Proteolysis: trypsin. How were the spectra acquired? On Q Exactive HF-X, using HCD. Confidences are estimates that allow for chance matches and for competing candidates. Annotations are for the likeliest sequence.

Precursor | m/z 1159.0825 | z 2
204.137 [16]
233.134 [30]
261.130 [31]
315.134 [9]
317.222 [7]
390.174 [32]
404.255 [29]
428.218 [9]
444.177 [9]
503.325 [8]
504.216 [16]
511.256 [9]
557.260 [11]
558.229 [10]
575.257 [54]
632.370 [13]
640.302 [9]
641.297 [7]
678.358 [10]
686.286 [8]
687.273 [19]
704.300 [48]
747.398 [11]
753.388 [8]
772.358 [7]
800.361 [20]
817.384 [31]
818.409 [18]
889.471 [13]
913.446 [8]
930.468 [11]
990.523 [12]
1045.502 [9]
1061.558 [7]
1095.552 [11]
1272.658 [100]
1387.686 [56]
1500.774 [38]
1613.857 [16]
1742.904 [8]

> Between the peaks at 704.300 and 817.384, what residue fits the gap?
The peaks are 113.084 apart, matching leucine or isoleucine (L/I) with residue mass 113.084.

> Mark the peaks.
y2 +GK 204.137
y3 +L 317.222
y4 +S 404.255
y5 +V 503.325
y6 +E 632.370
y7 +D 747.398
y9 +AA 889.471
y10 +T 990.523
y11 +A 1061.558
y13 +PN 1272.658
y14 +D 1387.686
y15 +I 1500.774
y16 +I 1613.857
y17 +E 1742.904
b2 +M[+15.9949]I 261.130
b3 +E 390.174
b4 +N 504.216
b5 +A 575.257
b6 +E 704.300
b7 +I 817.384
b8 +I 930.468
b9 +D 1045.502
b5-CH4SO 511.256
b5-NH3 558.229
b6-CH4SO 640.302
b6-H2O 686.286
b6-NH3 687.273
b7-CH4SO 753.388
b7-NH3 800.361
b8-NH3 913.446
a2 233.134
internal ENA 315.134
internal IENA 428.218
internal ENAE 444.177

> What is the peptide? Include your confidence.
M[+15.9949]IENAEIIDPNATAADEVSLGK - firm, 99%